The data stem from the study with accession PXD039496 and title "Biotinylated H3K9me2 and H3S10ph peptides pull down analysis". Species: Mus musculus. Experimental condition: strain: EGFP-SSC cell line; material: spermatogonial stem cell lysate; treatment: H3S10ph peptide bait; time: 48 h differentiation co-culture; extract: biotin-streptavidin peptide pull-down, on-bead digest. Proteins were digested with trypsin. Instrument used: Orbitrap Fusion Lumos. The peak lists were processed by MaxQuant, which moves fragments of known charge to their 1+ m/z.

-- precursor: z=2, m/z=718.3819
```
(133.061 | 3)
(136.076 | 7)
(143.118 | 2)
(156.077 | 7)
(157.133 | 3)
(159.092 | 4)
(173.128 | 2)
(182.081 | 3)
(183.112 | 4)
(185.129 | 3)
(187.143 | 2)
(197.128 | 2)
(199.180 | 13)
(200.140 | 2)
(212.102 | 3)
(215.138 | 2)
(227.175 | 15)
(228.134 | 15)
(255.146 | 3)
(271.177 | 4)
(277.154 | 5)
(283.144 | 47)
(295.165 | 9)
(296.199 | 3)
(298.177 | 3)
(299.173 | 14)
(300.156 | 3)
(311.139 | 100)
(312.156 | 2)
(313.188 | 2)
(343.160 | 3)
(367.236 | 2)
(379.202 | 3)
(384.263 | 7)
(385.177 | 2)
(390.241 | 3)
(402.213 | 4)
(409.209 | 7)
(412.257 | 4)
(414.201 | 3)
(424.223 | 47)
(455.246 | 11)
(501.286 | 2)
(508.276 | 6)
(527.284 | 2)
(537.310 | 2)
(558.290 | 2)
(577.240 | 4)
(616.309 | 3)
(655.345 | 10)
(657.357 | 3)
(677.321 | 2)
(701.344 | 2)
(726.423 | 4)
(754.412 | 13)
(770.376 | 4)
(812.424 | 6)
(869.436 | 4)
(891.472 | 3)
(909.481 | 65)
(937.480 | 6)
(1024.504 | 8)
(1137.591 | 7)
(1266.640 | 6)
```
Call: AGVALDPPVDVFVH, probability 0.99
Chemical formula: C67H102N16O19
Explained intensity: 36%
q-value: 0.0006
Observed mass: 1434.749 Da
Residues whose order the peaks leave open: A1-V3, P8-V9
Annotated peaks: y1 = 156.077, a3 = 200.140, b3 = 228.134, y2 = 255.146, a4 = 271.177, b4 = 299.173, ALD internal = 300.156, PVD internal = 312.156, a5 = 384.263, y3 = 402.213, DPPV internal = 409.209, b5 = 412.257, y8++ = 455.246, y4 = 501.286, PPVDV internal = 508.276, b6 = 527.284, PVDVF internal = 558.290, y5 = 616.309, PPVDVF internal = 655.345, PVDVFV internal = 657.357, y7 = 812.424, y8-H2O = 891.472, y8 = 909.481, y9 = 1024.504, y10 = 1137.591